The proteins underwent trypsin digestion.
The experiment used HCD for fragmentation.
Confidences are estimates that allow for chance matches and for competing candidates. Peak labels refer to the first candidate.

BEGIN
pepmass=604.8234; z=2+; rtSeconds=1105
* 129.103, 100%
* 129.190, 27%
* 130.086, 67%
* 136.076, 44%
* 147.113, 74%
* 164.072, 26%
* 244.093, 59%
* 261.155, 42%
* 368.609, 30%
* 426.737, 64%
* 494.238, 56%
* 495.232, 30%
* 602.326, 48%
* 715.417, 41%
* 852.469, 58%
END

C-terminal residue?
Lysine [K].

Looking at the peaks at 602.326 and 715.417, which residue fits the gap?
It works out to 113.091, which fits leucine or isoleucine (L/I) (residue mass 113.084).

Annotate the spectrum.
129.103 (y1-H2O) | 147.113 (y1) | 130.086 (y1-NH3) | 426.737 (y7 2+) | 244.093 (b2) | 852.469 (y7) | 494.238 (b4) | 602.326 (y5) | 715.417 (y6)

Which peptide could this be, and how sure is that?
  ENIHINNNIK [0.99]